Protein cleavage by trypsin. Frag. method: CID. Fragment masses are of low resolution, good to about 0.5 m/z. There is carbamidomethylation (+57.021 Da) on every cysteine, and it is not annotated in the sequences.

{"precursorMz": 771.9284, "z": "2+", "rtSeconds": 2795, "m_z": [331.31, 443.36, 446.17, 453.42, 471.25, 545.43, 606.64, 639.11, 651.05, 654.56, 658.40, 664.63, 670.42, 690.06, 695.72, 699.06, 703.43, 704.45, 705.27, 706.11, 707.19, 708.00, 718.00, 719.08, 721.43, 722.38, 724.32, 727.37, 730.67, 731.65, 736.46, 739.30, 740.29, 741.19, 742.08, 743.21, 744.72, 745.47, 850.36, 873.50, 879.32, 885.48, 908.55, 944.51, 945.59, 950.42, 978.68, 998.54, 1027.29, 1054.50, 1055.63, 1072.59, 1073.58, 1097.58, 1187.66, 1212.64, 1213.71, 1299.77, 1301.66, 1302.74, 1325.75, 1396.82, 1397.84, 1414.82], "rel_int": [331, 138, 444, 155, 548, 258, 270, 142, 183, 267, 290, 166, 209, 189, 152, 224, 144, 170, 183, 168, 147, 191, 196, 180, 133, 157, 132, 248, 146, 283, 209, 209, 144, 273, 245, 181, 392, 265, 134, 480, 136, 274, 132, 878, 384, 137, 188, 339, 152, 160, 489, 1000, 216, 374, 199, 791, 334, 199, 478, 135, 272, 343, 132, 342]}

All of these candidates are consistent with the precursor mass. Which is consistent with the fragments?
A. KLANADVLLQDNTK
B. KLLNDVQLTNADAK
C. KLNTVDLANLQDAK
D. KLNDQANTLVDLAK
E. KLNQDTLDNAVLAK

KLNDQANTLVDLAK, labeled D. Match counts for b and y ions: 7 for A, 7 for B, 8 for C, 23 for D and 13 for E.

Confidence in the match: 99%
Fragment ions: 331.31 (y3), 443.36 (a4 or b8++), 446.17 (y4), 471.25 (b4), 545.43 (y5), 658.40 (y6), 670.42 (b6), 699.06 (b13++ or y13-H2O++), 708.00 (y13++), 873.50 (y8), 885.48 (b8), 944.51 (y9), 945.59 (y9 isotope), 998.54 (b9), 1072.59 (y10), 1073.58 (y10 isotope), 1097.58 (b10), 1187.66 (y11), 1212.64 (b11), 1213.71 (b11 isotope), 1301.66 (y12), 1302.74 (y12 isotope), 1325.75 (b12), 1396.82 (b13), 1397.84 (b13 isotope), 1414.82 (y13)